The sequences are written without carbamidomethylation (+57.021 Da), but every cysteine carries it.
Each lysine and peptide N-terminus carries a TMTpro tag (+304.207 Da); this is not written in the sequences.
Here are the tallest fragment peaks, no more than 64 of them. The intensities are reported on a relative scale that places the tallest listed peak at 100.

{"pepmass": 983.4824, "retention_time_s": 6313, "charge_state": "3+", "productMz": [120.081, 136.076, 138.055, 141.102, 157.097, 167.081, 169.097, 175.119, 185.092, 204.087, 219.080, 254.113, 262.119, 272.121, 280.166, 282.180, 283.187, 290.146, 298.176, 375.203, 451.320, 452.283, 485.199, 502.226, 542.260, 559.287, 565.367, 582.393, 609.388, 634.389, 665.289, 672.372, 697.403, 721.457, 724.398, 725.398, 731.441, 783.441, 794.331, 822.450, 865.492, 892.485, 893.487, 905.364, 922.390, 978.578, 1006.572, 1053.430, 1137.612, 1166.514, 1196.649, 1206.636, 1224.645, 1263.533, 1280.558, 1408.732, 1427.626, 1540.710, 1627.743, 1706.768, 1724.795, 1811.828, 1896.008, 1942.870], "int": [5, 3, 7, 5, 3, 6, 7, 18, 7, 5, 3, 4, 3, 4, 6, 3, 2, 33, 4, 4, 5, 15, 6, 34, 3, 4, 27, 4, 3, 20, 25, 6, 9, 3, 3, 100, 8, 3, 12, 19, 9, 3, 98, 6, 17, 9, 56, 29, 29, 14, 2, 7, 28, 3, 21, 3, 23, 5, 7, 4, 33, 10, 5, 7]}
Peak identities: 175.119 (y1 +R); 290.146 (y2 +D); 502.226 (y4 +PD); 665.289 (y5 +Y); 794.331 (y6 +E); 922.390 (y7 +Q); 1053.430 (y8 +M); 1166.514 (y9 +L); 1280.558 (y10 +N); 1427.626 (y11 +F); 1540.710 (y12 +L); 1627.743 (y13 +S); 1724.795 (y14 +P); 1811.828 (y15 +S); 1942.870 (y16 +M); 452.283 (b1 +F); 565.367 (b2 +L); 725.398 (b3 +C); 822.450 (b4 +P); 893.487 (b5 +A); 1006.572 (b6 +I); 1137.612 (b7 +M); 1224.645 (b8 +S); 1408.732 (b10 +PS); 1896.008 (b14); 485.199 (y4-NH3); 905.364 (y7-NH3); 1263.533 (y10-NH3); 1206.636 (b8-H2O); 697.403 (a3); 865.492 (a5); 978.578 (a6); 1196.649 (a8); 141.102 (int(PA-CO)); 157.097 (int(SP-CO)); 167.081 (int(SP-H2O)); 169.097 (int(PA)); 185.092 (int(SP)); 219.080 (int(MS)); 262.119 (int(FN)); 280.166 (int(PSL-H2O)); 282.180 (int(PAI)); 298.176 (int(PSL)); 375.203 (int(LFN)); 559.287 (int(PSLFN)); 672.372 (int(PSLFNL)); 120.081 (imm(F)); 136.076 (imm(Y))
Peptide call: FLCPAIMSPSLFNLMQEYPDDR
Match confidence: 0.99
Modified residues: only the fixed ones
Precursor error: +0.4 ppm
Share of listed intensity explained: 91%
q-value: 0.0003
Protein's organism: Rattus norvegicus
Stretches of unproven order: P19-D20

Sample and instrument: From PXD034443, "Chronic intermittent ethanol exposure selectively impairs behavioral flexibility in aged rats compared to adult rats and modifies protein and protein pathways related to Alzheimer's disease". The biological material was derived from Rattus norvegicus. Sample details: material: hippocampus; time: young adult (8 weeks old at start); tmt mix: ethanol gavage and water gavage rats; fraction: 18. Protease for the digest: trypsin. Mass spectrometer: Q Exactive HF.